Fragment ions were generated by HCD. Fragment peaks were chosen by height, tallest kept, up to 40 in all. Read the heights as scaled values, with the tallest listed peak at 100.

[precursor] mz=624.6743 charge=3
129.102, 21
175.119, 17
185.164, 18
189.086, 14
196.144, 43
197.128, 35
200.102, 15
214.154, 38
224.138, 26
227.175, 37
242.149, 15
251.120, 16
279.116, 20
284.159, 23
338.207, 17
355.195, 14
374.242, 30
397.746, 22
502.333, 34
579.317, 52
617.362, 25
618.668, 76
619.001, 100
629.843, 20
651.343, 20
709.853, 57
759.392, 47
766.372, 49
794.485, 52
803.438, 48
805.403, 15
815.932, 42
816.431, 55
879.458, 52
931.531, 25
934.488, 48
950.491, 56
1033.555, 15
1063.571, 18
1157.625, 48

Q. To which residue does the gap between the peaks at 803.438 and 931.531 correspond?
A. The step is 128.093; lysine (K) has residue mass 128.095 and matches it.

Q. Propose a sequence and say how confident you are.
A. QIIVC[Carbamidomethyl]TPEKWDIITR, probability 99%

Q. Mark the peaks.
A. 175.119 [y1], 214.154 [a2], 224.138 [b2-H2O], 227.175 [int(II)], 242.149 [b2], 338.207 [b3-NH3], 355.195 [int(PEK)], 502.333 [y4], 579.317 [y9++], 617.362 [y5], 618.668 [precursor-H2O+++], 619.001 [precursor-NH3+++], 629.843 [y10++], 709.853 [y11++], 759.392 [y12++], 803.438 [y6], 815.932 [y13++], 816.431 [y13++ M+1], 931.531 [y7], 1157.625 [y9]

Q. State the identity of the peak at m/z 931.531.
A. The ion y7 gives the peak at m/z 931.531; it corresponds to the last 7 residues (KWDIITR), charge 1+.

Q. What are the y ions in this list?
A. y1, y4, y5, y6, y7, y9, y10, y11, y12 and y13.

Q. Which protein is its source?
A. U5 small nuclear ribonucleoprotein 200 kDa helicase (SNRNP200, O75643), residues 584 to 598.